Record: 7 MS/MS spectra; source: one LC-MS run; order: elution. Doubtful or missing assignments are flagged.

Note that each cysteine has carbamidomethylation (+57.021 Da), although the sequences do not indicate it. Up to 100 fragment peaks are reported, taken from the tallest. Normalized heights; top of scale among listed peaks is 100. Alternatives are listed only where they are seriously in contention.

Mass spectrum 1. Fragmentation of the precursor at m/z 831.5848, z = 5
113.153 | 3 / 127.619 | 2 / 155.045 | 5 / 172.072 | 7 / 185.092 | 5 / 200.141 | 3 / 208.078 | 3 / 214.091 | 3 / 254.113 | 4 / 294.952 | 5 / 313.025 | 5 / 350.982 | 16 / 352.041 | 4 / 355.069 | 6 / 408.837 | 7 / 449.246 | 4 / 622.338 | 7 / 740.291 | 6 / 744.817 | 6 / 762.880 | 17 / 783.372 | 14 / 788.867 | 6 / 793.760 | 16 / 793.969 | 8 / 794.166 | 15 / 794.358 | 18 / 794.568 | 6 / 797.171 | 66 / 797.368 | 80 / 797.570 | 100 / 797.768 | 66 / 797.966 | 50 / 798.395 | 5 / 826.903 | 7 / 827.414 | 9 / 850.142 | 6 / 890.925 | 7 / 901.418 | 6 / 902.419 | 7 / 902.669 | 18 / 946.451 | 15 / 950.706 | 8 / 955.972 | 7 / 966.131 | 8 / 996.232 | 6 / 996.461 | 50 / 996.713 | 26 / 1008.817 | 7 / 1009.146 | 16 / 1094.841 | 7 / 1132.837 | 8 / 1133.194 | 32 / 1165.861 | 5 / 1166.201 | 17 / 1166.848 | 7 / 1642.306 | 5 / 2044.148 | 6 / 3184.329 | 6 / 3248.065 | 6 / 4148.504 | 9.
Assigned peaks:
b2-17 155.045
b2 172.072
y12^2+ 762.880
y13^2+ 826.903
y14^2+ 890.925
y15-17^2+ 946.451
b28^3+ 1094.841
y27^3+ 1132.837
y28^3+ 1165.861
y28^3+ isotope 1166.201
Peptide: GNPSSSQVDEEQMNRVVEEEQQQQLRQQEEEHTAR with an M+1 precursor (prob. 55%)
Neutral mass: 4152.888 Da (M+1 peak)

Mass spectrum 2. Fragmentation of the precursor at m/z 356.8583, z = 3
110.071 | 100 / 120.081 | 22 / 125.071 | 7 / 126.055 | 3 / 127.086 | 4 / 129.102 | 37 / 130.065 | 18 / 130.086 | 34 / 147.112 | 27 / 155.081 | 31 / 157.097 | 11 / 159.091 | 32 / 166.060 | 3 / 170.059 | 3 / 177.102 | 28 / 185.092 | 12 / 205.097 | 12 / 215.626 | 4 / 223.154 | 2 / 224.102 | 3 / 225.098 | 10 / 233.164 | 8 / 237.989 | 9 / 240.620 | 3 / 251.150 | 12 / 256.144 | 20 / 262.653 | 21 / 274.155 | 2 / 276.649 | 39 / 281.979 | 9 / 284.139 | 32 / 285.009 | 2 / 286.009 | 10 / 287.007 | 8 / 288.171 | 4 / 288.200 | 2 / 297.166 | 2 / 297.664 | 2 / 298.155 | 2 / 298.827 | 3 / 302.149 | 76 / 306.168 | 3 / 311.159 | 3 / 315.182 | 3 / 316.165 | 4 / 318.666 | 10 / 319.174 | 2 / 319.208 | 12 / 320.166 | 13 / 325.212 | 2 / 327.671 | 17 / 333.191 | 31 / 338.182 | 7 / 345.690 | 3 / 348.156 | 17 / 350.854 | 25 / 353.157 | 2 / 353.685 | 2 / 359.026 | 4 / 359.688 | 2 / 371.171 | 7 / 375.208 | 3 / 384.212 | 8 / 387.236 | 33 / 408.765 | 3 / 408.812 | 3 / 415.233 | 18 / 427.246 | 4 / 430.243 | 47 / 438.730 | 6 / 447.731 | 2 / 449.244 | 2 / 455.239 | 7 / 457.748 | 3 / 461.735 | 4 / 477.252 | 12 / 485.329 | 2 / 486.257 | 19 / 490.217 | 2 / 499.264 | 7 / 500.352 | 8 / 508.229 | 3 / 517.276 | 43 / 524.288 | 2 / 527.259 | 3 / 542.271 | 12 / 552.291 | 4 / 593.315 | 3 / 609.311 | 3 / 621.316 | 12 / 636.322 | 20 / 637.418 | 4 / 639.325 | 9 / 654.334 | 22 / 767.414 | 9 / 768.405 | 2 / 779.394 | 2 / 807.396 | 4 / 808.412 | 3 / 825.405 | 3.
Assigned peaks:
immonium H 110.071
immonium F 120.081
a2 127.086
y1-18 129.102
y1-17 130.086
y1 147.112
b2 155.081
internal SP-28 157.097
immonium W 159.091
internal GF-28 177.102
internal SP 185.092
internal GF 205.097
y3^2+ 215.626
internal IH-28 223.154
internal HS 225.098
internal IH 251.150
a3 274.155
b5^2+ 276.649
b3-18 284.139
b3 302.149
b6-18^2+ 311.159
y2-18 315.182
y2-17 316.165
y5-18^2+ 318.666
b6^2+ 320.166
y5^2+ 327.671
y2 333.191
internal IHS 338.182
p-18^3+ 350.854
internal SPW-18 353.157
b7-18^2+ 359.688
internal SPW 371.171
y6-18^2+ 375.208
y6^2+ 384.212
a4 387.236
b4 415.233
y3 430.243
internal GFIH 455.239
y7^2+ 457.748
b8^2+ 461.735
y8-18^2+ 477.252
y8^2+ 486.257
y4-18 499.264
internal HSPW 508.229
y4 517.276
b5 552.291
b6-18 621.316
y5-18 636.322
b6 639.325
y5 654.334
y6 767.414
Peptide: PGFIHSPWK (prob. 99%)
Error: -2.0 ppm
Matched intensity: 78%
Neutral mass: 1067.553 Da

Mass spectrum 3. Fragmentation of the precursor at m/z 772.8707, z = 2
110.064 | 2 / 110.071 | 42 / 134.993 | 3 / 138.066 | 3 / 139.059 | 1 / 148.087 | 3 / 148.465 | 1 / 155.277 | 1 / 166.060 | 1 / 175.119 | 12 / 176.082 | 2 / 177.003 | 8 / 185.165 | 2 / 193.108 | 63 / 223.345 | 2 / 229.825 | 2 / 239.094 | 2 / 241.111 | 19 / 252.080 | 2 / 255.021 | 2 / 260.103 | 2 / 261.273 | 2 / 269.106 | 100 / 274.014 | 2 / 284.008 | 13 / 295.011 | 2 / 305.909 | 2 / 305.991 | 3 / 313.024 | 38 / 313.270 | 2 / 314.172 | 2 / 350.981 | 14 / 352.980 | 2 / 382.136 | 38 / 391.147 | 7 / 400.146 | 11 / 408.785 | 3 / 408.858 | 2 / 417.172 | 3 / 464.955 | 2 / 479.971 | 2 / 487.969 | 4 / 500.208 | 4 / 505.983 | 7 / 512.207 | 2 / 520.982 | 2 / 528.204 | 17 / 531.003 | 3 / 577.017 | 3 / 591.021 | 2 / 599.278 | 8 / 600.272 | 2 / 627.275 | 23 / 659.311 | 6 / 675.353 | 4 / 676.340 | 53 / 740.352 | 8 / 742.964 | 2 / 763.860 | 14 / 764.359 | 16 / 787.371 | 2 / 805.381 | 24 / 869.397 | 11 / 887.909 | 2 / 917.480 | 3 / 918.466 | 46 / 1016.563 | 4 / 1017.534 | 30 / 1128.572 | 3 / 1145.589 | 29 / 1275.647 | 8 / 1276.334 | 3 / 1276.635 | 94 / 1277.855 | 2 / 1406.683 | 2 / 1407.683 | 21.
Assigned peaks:
immonium H 110.071
y1 175.119
a2 241.111
b2 269.106
b3-18 382.136
internal MMQ 391.147
b3 400.146
a4 500.208
b4 528.204
a5 599.278
b5 627.275
y5-17 659.311
y5 676.340
b6 740.352
p-18^2+ 763.860
p-17^2+ 764.359
y6-18 787.371
y6 805.381
b7 869.397
y7 918.466
y8 1017.534
y9-17 1128.572
y9 1145.589
y10 1276.635
y11 1407.683
Peptide: HMMQVIEPQFQ[+0.9840]R (prob. 70%); HMMQVIEPQ[+0.9840]FQR (prob. 30%)
Neutral mass: 1543.727 Da

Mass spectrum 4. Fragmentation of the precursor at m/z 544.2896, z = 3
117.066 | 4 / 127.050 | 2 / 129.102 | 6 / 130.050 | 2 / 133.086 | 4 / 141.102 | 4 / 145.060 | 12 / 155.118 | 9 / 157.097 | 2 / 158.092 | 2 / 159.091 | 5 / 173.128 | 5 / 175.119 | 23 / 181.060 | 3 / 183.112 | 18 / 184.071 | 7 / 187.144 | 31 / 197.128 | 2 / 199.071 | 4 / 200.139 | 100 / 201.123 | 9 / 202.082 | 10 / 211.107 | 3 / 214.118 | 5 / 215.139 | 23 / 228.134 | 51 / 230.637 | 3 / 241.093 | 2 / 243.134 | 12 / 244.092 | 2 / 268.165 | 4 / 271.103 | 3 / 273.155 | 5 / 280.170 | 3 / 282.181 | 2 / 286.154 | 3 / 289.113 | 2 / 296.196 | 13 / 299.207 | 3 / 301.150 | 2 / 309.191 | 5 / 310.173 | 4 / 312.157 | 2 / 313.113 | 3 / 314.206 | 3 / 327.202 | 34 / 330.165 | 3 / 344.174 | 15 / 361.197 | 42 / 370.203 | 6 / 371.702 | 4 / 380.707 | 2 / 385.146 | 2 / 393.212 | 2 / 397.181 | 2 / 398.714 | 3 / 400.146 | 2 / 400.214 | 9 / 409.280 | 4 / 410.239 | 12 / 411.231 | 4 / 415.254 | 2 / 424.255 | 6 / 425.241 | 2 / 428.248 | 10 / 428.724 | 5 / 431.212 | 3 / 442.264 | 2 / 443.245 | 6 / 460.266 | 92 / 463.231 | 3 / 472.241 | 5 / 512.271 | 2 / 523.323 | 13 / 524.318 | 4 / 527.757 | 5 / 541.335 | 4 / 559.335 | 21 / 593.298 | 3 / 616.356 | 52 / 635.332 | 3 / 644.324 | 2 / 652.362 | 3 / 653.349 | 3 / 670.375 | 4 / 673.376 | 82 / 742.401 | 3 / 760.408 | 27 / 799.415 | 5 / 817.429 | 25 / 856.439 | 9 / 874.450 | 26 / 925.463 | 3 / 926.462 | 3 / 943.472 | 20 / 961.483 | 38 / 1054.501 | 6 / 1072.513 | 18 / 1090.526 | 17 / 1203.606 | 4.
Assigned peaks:
internal SG-28 117.066
internal SG-18 127.050
internal GV-28 129.102
internal SG 145.060
internal GV 157.097
y1-17 158.092
immonium W 159.091
internal VT-28 173.128
y1 175.119
internal VT-18 183.112
internal SGG-18 184.071
internal TL-28 187.144
internal TL-18 197.128
a2 200.139
internal VT 201.123
internal SGG 202.082
b2-17 211.107
internal GGV 214.118
internal TL 215.139
b2 228.134
y3^2+ 230.637
internal LE 243.134
y4^2+ 280.170
internal VW 286.154
internal SGGS 289.113
internal LVT-18 296.196
a3 299.207
internal SGGV 301.150
b3-18 309.191
b3-17 310.173
internal LES-18 312.157
internal LVT 314.206
b3 327.202
internal LES 330.165
y2-17 344.174
y2 361.197
y7-18^2+ 371.702
y7^2+ 380.707
y8-18^2+ 400.214
b4-18 410.239
b4 428.248
y9-18^2+ 428.724
internal TLES 431.212
internal VTLE 443.245
y3 460.266
y10-18^2+ 472.241
b5-18 523.323
b5 541.335
y4 559.335
y12-18^2+ 593.298
y5 616.356
y13-17^2+ 644.324
b6-18 652.362
b6-17 653.349
b6 670.375
y6 673.376
y7-18 742.401
y7 760.408
y8-18 799.415
y8 817.429
y9-18 856.439
y9 874.450
y10-18 943.472
y10 961.483
y11 1090.526
y12 1203.606
Peptide: NLVTLESGGSGGVVWR (prob. 99%)
Error: -0.3 ppm
Matched intensity: 88%
Neutral mass: 1629.847 Da

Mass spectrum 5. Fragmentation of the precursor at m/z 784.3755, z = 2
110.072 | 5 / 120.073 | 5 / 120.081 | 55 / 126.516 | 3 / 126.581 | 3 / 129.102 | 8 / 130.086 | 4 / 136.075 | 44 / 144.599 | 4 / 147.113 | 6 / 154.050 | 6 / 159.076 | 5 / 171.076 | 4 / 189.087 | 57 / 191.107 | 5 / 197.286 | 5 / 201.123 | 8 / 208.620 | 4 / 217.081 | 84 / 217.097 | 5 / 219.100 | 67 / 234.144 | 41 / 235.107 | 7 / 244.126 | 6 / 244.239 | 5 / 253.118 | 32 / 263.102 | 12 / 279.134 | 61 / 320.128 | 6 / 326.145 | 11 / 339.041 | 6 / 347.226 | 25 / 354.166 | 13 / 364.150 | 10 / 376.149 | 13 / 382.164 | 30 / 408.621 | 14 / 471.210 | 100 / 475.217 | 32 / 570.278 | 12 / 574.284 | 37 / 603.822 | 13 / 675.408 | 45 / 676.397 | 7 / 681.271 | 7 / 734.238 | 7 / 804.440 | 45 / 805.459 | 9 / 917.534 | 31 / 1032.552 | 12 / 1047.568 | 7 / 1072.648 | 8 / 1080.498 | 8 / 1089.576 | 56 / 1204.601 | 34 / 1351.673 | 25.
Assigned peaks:
immonium F 120.081
y1-18 129.102
y1-17 130.086
y1 147.113
a2 189.087
internal LS 201.123
b2 217.081
y2 234.144
internal FD-28 235.107
internal FD 263.102
y3 347.226
b3 364.150
y6 675.408
y7 804.440
y8 917.534
y9 1032.552
y10 1089.576
y11 1204.601
y12 1351.673
Peptide: SEFDGDLQ[+0.9840]SQLLSK (prob. 95%)
Error: -3.1 ppm
Matched intensity: 48%
Neutral mass: 1566.736 Da

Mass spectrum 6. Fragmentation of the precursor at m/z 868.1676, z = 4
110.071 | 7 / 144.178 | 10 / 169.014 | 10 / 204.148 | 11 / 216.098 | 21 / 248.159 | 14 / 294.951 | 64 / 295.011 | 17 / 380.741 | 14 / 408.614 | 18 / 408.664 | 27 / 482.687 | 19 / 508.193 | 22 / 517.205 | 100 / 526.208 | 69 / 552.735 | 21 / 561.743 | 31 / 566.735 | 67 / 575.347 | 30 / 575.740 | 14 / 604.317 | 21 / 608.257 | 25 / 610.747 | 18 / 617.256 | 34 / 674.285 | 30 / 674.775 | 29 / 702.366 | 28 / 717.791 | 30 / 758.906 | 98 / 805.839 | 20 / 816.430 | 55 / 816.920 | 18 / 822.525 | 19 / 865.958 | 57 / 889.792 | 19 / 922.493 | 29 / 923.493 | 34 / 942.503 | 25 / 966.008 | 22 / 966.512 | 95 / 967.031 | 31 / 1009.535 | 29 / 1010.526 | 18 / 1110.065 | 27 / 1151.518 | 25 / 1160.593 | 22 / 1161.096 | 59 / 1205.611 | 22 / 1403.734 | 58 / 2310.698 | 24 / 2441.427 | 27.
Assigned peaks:
immonium H 110.071
internal TN 216.098
y2 248.159
b8^2+ 482.687
b9-18^2+ 517.205
b9^2+ 526.208
b10-18^2+ 566.735
b10^2+ 575.740
y10^2+ 604.317
b11-18^2+ 617.256
b12-18^2+ 674.285
b12-17^2+ 674.775
y12^2+ 702.366
b13-18^2+ 717.791
y13^2+ 758.906
y14^2+ 816.430
y15^2+ 865.958
y16^2+ 922.493
y8 942.503
y17^2+ 966.008
y18^2+ 1009.535
y20^2+ 1110.065
y21^2+ 1160.593
y21^2+ isotope 1161.096
y12 1403.734
Peptide: EDEHTHTNSVTNSSSIVDLPVHQLSSPFYTK (prob. 90%)
Error: -0.6 ppm
Matched intensity: 59%
Neutral mass: 3468.641 Da

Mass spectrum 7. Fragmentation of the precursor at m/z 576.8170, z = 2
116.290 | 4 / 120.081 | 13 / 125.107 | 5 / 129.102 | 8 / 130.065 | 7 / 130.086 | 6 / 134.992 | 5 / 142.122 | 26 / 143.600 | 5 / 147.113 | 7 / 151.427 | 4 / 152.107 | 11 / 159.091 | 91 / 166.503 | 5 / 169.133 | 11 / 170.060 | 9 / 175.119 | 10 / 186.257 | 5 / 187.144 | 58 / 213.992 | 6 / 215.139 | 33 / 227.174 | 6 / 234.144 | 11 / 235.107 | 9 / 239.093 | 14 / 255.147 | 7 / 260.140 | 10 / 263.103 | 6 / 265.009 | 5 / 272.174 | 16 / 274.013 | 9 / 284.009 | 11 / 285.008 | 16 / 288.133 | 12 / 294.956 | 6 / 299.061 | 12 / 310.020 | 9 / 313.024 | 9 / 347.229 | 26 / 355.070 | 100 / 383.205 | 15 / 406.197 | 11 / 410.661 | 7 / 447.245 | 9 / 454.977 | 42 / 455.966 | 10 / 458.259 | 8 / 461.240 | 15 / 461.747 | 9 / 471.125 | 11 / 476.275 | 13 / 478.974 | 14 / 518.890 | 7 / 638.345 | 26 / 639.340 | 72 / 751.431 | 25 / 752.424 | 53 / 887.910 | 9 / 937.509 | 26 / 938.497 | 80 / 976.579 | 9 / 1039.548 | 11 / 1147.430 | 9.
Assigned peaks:
y1-18 129.102
y1-17 130.086
y1 147.113
immonium W 159.091
a2 187.144
b2 215.139
y2 234.144
internal TW-28 260.140
internal TW 288.133
y3 347.229
b3-18 383.205
internal LYQ[+0.9840] 406.197
y4-18 458.259
y7-17^2+ 461.240
y4 476.275
y5 639.340
y6 752.424
y7 938.497
y8 1039.548
Peptide: LTWLYQ[+0.9840]LSK (prob. 99%)
Error: -2.8 ppm
Matched intensity: 49%
Neutral mass: 1151.619 Da

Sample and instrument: Sample source (organism): Homo sapiens. The peptides result from digestion with trypsin. Fragmented by HCD.